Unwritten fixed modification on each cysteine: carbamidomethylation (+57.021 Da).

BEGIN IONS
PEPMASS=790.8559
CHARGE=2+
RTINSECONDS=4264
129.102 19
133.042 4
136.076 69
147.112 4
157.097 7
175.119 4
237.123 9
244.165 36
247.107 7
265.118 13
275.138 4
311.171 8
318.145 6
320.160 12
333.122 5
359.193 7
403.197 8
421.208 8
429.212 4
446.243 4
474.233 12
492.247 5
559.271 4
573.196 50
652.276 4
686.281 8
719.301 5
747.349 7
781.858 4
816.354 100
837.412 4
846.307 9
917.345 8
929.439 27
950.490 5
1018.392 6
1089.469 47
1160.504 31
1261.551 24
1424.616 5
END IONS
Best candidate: GVYTACLPCAEDPK, secure, 99%
Calculated monoisotopic mass: 1579.7011 Da
Mass error: -2.4 ppm
Intensity explained: 89%
Neutral mass: 1579.697 Da
Residues whose order the peaks leave open: G1-V2, A10-E11
Fragment assignments:
147.112: y1
244.165: y2
359.193: y3
559.271: y5
719.301: y6
816.354: y7
929.439: y8
1089.469: y9
1160.504: y10
1261.551: y11
1424.616: y12
157.097: b2
320.160: b3
421.208: b4
492.247: b5
652.276: b6
403.197: b4-18
474.233: b5-18
747.349: b7-18
129.102: a2
781.858: parent-18^2
237.123: YT-28 internal
247.107: YT-18 internal
265.118: YT internal
333.122: TAC internal
573.196: PCAED internal
133.042: imm C(cam)
136.076: imm Y

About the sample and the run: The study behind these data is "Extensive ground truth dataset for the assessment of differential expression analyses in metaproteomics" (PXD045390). The proteins underwent trypsin digestion. Acquired on Orbitrap Exploris 480 with HCD.